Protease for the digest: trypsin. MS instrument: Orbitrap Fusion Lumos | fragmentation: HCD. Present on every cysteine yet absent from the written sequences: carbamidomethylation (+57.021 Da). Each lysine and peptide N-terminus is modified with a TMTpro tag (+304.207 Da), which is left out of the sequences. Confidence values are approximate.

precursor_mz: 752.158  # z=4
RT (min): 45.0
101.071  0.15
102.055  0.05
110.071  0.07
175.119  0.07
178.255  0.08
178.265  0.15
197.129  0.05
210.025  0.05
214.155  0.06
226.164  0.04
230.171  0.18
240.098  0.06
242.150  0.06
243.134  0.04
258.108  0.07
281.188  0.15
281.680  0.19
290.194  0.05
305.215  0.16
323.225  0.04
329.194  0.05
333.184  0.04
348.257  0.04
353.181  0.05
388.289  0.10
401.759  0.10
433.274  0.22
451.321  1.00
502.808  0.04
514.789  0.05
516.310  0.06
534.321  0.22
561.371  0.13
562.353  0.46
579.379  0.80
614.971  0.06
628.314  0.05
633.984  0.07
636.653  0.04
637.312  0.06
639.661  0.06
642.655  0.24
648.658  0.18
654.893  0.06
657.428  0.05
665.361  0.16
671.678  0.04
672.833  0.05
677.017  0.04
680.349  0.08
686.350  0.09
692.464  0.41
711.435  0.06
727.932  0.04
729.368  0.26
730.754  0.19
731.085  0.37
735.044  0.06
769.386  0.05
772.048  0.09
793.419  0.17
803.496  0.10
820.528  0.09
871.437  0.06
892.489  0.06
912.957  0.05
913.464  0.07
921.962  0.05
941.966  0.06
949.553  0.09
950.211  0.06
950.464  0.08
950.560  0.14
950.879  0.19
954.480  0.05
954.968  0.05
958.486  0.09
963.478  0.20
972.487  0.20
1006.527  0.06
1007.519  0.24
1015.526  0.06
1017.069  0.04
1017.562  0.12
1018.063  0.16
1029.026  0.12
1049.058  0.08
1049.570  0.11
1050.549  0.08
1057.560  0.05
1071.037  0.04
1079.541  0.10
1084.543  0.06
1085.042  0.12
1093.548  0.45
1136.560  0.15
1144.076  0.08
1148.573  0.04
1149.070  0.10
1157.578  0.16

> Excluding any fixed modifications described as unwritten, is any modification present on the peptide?
Modified: yes (oxidation on P11).

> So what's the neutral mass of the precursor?
3004.603 Da, found by subtracting 1.00728 from the m/z and multiplying the difference by 4.

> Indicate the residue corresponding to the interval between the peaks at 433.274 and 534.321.
The gap comes to 101.047. The residue that fits is threonine (T), residue mass 101.048.

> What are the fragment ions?
m/z 101.07: imm Q
m/z 102.06: imm E
m/z 110.07: imm H
m/z 214.16: int. QL-CO
m/z 226.16: y1^2
m/z 240.10: int. EQ-H2O
m/z 242.15: int. QL
m/z 243.13: int. LE
m/z 258.11: int. EQ
m/z 281.68: y2-NH3^2
m/z 290.19: y2^2
m/z 305.22: intact tag
m/z 433.27: b1
m/z 451.32: y1
m/z 516.31: b2-H2O
m/z 534.32: b2
m/z 561.37: y2-H2O
m/z 562.35: y2-NH3
m/z 579.38: y2
m/z 614.97: b13^3
m/z 628.31: b8-H2O^2
m/z 637.31: b8^2
m/z 648.66: b14^3
m/z 665.36: b3
m/z 672.83: b9^2
m/z 686.35: b15^3
m/z 692.46: y3
m/z 729.37: b16^3
m/z 772.05: b17^3
m/z 793.42: b4
m/z 803.50: y4-NH3
m/z 820.53: y4
m/z 871.44: b12^2
m/z 892.49: b5
m/z 912.96: b13-H2O^2
m/z 913.46: b13-H2O^2 M+1
m/z 921.96: b13^2
m/z 963.48: b14-H2O^2
m/z 972.49: b14^2
m/z 1007.52: b6
m/z 1029.03: b15^2
m/z 1049.06: y15-NH3^2
m/z 1057.56: y15^2
m/z 1084.54: b16-H2O^2
m/z 1085.04: b16-NH3^2
m/z 1093.55: b16^2
m/z 1136.56: b7
m/z 1148.57: b17-H2O^2
m/z 1149.07: b17-NH3^2
m/z 1157.58: b17^2

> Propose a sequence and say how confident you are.
QTMQVDEHARP[Oxidation]QTTLEQLQK
Certainty: 90%
Close rivals: QTMQVDEH[Oxidation]ARPQTTLEQLQK (confidence 10%)
The site of the modification is ambiguous.

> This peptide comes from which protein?
3-ketoacyl-CoA thiolase, mitochondrial (Acaa2, Q8BWT1), residues 215 to 234.

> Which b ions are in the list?
b1, b2, b3, b4, b5, b6, b7, b8, b9, b12, b13, b14, b15, b16 and b17.

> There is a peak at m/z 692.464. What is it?
Peak m/z 692.464 -> y3: the last 3 residues (LQK), charge 1+.

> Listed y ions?
y1, y2, y3, y4 and y15.